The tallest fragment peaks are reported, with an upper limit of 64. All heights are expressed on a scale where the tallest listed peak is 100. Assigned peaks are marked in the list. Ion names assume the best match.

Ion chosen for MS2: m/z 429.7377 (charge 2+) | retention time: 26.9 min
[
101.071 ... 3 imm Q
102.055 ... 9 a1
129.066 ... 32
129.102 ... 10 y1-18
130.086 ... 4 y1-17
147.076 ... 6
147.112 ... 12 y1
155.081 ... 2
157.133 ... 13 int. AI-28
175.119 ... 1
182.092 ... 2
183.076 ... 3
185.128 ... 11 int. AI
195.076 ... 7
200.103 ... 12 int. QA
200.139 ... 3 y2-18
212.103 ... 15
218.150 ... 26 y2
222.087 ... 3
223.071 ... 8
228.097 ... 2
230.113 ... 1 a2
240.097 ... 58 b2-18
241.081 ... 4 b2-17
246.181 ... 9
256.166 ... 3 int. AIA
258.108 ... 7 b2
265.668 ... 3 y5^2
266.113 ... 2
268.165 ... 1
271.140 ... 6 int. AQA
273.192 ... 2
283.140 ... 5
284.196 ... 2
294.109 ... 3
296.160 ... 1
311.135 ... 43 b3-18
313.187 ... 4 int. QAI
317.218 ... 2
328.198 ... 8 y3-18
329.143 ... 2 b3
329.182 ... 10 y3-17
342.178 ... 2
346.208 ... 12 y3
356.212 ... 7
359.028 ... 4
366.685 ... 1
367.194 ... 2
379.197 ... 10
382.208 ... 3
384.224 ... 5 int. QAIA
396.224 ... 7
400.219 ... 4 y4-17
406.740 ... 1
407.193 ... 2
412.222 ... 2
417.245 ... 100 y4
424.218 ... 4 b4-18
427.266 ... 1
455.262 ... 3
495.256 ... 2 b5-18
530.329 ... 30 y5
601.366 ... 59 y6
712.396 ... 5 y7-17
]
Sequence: EQAIAQAK - 0.99
PTMs: none
Calculated mass: 857.4607 Da
Precursor mass error: +0.2 ppm
Explained intensity: 75%
Backbone bonds with an ion: 6 of 7
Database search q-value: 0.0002
Protein match: Tryptophanase (ABID13_005285, A0A3E2VBV3)
Position in protein: 27-34
Taxon: Enterocloster citroniae
Measured neutral mass: 857.461 Da
Order not fixed by the main ion series: E1-Q2

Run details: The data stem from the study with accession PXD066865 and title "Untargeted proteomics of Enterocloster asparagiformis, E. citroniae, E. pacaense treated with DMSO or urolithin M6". The digestion used trypsin. The peptides were measured on Orbitrap Fusion.